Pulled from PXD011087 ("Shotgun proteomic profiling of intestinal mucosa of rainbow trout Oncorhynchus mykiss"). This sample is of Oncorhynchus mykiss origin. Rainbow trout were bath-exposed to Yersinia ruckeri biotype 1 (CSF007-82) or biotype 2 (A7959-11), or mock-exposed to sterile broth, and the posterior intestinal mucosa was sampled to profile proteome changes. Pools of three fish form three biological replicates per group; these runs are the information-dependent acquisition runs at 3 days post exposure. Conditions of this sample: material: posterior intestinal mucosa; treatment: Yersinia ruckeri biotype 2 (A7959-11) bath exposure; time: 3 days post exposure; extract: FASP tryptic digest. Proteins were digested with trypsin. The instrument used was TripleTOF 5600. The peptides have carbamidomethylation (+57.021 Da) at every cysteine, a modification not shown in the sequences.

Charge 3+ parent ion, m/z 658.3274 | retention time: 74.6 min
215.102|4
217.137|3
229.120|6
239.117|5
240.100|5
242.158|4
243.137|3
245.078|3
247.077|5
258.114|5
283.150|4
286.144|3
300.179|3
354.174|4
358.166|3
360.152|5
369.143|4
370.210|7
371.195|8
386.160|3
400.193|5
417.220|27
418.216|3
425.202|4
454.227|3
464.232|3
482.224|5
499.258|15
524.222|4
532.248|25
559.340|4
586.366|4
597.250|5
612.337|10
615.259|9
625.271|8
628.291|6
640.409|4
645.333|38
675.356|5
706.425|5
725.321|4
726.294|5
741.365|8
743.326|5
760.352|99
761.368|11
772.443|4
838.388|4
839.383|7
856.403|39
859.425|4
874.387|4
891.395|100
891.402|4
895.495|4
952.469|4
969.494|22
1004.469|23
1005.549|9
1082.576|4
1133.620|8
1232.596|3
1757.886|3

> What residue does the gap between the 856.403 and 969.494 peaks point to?
Spacing 113.091 -> leucine or isoleucine (L/I), residue mass 113.084.

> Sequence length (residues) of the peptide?
16 residues in total.

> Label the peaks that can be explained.
417.22 (y3) | 532.25 (y4) | 645.33 (y5) | 760.35 (y6) | 891.40 (y7) | 1232.60 (y10) | 370.21 (b3) | 499.26 (b4) | 612.34 (b5) | 856.40 (b7) | 969.49 (b8) | 1082.58 (b9) | 400.19 (y3-NH3) | 258.11 (y4-NH3++) | 743.33 (y6-NH3) | 482.22 (b4-NH3) | 838.39 (b7-H2O) | 839.38 (b7-NH3) | 952.47 (b8-NH3) | 229.12 (int(DI)) | 243.14 (int(EL)) | 245.08 (int(ED)) | 247.08 (int(MD)) | 371.20 (int(QEL))

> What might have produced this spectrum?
{"LQQELEDILMDLDNQR": "secure"}

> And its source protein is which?
Myosin motor domain-containing protein (GSONMT00015812001, A0A060XNK2), residues 1489 to 1504; the same sequence is also encoded elsewhere (other genes: 5).

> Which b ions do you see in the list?
b3, b4, b5, b7, b8 and b9.

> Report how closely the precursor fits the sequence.
That is an error of +1.6 ppm, since the calculated m/z is 658.3263.

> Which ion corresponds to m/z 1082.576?
The ion observed at m/z 1082.576 is b9. It represents the first 9 residues (LQQELEDIL), charge 1+.